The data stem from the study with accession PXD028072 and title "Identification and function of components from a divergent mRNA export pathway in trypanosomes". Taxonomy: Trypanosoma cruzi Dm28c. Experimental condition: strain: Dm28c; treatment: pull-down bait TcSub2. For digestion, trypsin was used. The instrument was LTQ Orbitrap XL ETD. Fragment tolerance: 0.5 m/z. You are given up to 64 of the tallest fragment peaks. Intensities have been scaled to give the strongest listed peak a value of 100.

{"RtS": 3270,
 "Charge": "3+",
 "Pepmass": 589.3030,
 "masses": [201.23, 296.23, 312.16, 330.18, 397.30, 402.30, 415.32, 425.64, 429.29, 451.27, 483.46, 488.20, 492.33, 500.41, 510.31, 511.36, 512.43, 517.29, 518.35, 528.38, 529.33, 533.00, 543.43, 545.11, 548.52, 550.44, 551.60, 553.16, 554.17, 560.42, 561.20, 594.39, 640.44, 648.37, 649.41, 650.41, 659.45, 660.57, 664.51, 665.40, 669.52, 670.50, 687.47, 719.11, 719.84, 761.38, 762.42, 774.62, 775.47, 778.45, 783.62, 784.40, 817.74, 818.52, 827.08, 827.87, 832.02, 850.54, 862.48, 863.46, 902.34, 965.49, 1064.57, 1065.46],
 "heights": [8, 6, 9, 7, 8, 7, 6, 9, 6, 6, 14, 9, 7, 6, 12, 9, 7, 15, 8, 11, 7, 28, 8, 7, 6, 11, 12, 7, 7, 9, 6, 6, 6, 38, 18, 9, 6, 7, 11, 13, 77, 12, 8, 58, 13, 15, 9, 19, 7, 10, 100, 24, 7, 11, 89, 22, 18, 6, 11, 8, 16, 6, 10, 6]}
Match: ISEVC(+57.02)IVDYHVLYR
Estimated confidence: secure
Mods: carbamidomethylation on C5 | Formula: C80H124N20O23S | Theoretical neutral mass: 1764.8869 Da | Bonds covered: 10 of 13 | Protein: Chorein N-terminal domain-containing protein (TCDM_08064, V5BHK6) | Protein positions: 448-461 | Organism: Trypanosoma cruzi | Neutral mass: 1764.887 Da
Assigned peaks: y12 2+ = 783.62, y13 2+ = 827.08, y10 2+ = 669.52, y11 2+ = 719.11, y8 2+ = 533.00, y12-H2O 2+ = 774.62, y7 2+ = 483.46, y4 = 550.44, y8 = 1064.57, y6 2+ = 425.64, b3-H2O = 312.16, b2 = 201.23, y5 = 687.47, b3 = 330.18, b4 = 429.29, y3 = 451.27, y7 = 965.49, y6 = 850.54, y8 iso1 = 1065.46